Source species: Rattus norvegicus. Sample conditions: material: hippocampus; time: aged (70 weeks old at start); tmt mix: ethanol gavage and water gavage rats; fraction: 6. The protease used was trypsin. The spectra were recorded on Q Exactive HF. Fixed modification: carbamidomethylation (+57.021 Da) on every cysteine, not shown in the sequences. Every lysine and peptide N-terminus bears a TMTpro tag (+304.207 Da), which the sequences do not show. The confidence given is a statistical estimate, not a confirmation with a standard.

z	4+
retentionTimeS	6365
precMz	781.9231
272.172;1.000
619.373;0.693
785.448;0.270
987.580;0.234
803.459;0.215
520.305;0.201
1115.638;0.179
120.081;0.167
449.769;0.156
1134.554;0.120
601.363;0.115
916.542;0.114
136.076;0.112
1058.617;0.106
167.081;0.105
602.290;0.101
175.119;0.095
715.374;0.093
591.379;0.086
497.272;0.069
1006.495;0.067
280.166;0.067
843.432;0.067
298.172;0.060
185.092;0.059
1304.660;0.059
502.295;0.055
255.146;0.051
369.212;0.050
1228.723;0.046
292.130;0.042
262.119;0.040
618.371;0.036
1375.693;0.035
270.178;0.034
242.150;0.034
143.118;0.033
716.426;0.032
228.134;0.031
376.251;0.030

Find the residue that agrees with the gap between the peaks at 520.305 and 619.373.
Taking the difference yields 99.068, in agreement with valine (V), residue mass 99.068.

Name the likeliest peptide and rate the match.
{"AGSVPSLAAGLFFGGLAGLGAYQLSQDPR": "99%"}

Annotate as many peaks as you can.
175.119: y1 | 272.172: y2 | 602.290: y5 | 715.374: y6 | 843.432: y7 | 1006.495: y8 | 1134.554: y10 | 1304.660: y12 | 1375.693: y13 | 376.251: b1 | 520.305: b3 | 619.373: b4 | 716.426: b5 | 803.459: b6 | 916.542: b7 | 987.580: b8 | 1058.617: b9 | 1115.638: b10 | 1228.723: b11 | 255.146: y2-NH3 | 502.295: b3-H2O | 601.363: b4-H2O | 785.448: b6-H2O | 591.379: a4 | 167.081: int PS-H2O | 185.092: int PS | 228.134: int GGL | 242.150: int QL | 262.119: int FGG | 292.130: int YQ | 369.212: int PSLA | 497.272: int PSLAAG | 120.081: imm(F) | 136.076: imm(Y)

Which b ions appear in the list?
b1, b3, b4, b5, b6, b7, b8, b9, b10 and b11.

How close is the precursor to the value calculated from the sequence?
Calc. m/z 781.9242, error -1.4 ppm.

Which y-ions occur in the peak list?
y1, y2, y5, y6, y7, y8, y10, y12 and y13.